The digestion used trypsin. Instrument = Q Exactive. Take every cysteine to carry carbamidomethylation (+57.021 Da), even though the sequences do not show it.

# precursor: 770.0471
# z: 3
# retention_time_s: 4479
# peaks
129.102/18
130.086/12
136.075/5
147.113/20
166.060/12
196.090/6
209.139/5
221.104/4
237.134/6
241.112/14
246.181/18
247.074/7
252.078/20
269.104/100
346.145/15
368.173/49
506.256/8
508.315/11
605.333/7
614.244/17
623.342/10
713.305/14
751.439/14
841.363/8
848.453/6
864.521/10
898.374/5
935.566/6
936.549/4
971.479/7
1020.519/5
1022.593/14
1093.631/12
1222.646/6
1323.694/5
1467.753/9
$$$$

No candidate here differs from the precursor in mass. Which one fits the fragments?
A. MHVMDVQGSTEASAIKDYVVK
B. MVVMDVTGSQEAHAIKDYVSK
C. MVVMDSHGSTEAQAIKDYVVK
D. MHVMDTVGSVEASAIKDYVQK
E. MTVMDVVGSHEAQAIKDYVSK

Final answer: A, MHVMDVQGSTEASAIKDYVVK. b and y ion matches: 19 for A, 1 for B, 7 for C, 5 for D and 1 for E.

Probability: 99%
Marked peaks: 147.113 y1, 246.181 y2, 508.315 y4, 623.342 y5, 751.439 y6, 864.521 y7, 935.566 y8, 1022.593 y9, 1093.631 y10, 1222.646 y11, 1323.694 y12, 1467.753 y14, 1020.519 y19++, 269.104 b2, 368.173 b3, 614.244 b5, 713.305 b6, 841.363 b7, 898.374 b8, 129.102 y1-H2O, 130.086 y1-NH3, 605.333 y5-H2O, 241.112 a2, 209.139 internal-HV-CO, 237.134 internal-HV, 247.074 internal-MD, 346.145 internal-VMD, 136.075 Y immonium